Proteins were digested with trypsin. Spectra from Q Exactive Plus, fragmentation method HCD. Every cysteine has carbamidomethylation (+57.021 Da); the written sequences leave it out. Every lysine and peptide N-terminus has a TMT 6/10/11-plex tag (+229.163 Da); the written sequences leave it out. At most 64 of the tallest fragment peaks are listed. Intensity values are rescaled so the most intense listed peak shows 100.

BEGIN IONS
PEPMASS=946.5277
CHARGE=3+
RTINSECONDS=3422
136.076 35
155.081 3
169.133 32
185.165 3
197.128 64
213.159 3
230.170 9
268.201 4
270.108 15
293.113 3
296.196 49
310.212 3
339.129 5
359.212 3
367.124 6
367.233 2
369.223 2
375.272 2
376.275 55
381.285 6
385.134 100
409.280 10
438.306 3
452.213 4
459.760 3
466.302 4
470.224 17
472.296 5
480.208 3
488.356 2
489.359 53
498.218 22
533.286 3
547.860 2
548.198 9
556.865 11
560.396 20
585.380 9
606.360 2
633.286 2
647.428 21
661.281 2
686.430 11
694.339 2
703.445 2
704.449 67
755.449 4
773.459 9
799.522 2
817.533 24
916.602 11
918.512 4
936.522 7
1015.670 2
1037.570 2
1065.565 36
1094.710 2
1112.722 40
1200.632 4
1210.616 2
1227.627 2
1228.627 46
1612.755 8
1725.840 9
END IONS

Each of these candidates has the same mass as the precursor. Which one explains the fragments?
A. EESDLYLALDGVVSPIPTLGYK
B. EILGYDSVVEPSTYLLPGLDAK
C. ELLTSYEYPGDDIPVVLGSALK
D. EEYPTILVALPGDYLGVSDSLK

C, sequence ELLTSYEYPGDDIPVVLGSALK.

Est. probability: 99%
Annotated peaks:
imm(Y)	136.076
internal PG	155.081
internal PV-CO	169.133
internal VL-CO	185.165
internal PV	197.128
internal VL	213.159
intact tag	230.170
internal PGD	270.108
internal YE	293.113
internal PVV	296.196
internal IPV	310.212
b1	359.212
y1	376.275
internal PGDD	385.134
internal IPVV	409.280
internal PVVLG	466.302
b2	472.296
y2	489.359
internal PGDDI	498.218
y9-H2O^2	547.860
y9^2	556.865
y3	560.396
b3	585.380
y4	647.428
b4	686.430
y5	704.449
b5-H2O	755.449
b5	773.459
y6-H2O	799.522
y6	817.533
y7	916.602
b6-H2O	918.512
b6	936.522
y8	1015.670
a7	1037.570
b7	1065.565
y9-H2O	1094.710
y9	1112.722
a8	1200.632
b8-H2O	1210.616
b8	1228.627
b12	1612.755
b13	1725.840